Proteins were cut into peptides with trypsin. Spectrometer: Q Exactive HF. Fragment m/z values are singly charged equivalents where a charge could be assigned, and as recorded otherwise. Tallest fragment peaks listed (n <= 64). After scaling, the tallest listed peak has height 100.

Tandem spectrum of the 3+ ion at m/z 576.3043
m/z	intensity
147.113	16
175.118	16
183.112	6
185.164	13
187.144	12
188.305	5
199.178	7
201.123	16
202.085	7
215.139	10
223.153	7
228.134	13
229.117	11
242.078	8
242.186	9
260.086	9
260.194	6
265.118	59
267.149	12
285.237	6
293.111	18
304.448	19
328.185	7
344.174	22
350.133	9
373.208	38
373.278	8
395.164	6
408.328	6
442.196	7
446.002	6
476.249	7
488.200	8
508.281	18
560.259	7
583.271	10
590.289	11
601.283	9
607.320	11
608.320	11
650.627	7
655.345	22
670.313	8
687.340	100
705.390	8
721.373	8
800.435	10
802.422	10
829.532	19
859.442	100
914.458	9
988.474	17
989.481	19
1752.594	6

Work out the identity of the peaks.
- y1 +K, 147.113
- y4 +NNT, 476.249
- y5 +N, 590.289
- y6 +P, 687.340
- y6++, 344.174
- y7 +L, 800.435
- y8 +N, 914.458
- b3 +DGS, 260.086
- b5 +ID, 488.200
- b6 +L, 601.283
- y6-NH3, 670.313
- b3-H2O, 242.078
- b6-H2O, 583.271
- int DLV, 328.185

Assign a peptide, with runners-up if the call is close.
1. DGSIDLVINLPNNNTK: 99%